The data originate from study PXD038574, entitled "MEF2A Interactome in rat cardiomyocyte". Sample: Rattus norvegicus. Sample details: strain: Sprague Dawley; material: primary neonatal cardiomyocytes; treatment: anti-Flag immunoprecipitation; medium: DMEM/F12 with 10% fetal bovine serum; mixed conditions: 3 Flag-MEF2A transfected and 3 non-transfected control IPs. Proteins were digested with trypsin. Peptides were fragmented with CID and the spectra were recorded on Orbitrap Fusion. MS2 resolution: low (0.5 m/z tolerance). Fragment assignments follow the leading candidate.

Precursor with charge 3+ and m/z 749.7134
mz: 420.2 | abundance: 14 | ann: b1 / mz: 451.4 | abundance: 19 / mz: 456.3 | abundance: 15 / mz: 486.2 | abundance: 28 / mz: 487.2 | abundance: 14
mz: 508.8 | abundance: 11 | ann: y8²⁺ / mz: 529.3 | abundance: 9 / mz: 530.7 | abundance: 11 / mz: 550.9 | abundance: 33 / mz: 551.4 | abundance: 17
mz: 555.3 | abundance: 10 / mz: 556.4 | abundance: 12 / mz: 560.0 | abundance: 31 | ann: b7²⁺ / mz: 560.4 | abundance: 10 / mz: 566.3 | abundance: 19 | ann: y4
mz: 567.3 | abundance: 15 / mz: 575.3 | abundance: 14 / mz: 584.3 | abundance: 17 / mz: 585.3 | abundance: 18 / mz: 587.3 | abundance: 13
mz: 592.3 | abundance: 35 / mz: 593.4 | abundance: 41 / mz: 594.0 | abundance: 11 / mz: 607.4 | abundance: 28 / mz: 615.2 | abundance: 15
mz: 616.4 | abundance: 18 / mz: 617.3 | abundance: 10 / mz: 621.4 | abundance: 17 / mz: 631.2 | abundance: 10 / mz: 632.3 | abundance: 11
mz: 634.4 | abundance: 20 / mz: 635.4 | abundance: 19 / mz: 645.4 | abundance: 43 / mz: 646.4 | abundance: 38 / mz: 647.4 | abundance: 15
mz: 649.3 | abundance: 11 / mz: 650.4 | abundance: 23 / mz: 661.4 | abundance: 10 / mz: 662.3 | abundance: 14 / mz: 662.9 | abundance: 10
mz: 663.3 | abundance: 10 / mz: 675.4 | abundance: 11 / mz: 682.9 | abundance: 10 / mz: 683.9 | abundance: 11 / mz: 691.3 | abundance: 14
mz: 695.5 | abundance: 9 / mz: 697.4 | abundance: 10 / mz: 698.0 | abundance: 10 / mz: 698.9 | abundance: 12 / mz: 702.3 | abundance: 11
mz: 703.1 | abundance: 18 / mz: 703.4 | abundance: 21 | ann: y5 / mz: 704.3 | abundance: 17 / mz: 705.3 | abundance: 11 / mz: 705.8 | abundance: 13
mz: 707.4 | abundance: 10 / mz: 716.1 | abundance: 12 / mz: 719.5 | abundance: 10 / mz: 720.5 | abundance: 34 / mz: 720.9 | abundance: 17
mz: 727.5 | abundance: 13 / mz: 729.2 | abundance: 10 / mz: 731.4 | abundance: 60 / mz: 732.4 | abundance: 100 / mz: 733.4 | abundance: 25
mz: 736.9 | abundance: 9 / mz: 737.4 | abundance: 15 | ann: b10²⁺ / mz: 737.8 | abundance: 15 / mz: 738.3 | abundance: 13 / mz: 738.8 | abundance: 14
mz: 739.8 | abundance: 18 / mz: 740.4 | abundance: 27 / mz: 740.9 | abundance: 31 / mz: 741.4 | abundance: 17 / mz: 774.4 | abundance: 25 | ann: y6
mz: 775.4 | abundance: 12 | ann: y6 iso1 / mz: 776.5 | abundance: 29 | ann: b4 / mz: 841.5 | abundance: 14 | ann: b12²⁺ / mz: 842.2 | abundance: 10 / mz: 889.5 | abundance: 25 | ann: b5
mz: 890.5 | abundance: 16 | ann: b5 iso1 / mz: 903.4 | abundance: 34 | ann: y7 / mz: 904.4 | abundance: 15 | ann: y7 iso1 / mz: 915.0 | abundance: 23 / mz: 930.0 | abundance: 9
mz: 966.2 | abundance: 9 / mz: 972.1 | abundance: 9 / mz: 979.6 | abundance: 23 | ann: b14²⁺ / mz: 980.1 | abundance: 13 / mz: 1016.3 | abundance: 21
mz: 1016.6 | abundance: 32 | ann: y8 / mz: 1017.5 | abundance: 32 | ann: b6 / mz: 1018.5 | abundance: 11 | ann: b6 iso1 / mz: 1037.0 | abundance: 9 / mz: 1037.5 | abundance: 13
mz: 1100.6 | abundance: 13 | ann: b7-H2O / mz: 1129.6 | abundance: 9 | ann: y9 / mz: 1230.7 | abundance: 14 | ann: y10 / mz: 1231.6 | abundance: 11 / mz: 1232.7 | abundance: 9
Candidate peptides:
  (itraq8)-DLNELQTLIEAHFEN(deam)R, probability 90%
Modified residues: an iTRAQ 8-plex tag on the N-terminus and deamidation on N15
Precursor mass error: -13.4 ppm
From protein: Troponin T, cardiac muscle (Tnnt2, P50753)
Position in protein: 110-125
Order not shown by the fragments: L2-E4, F13-E14, N15-R16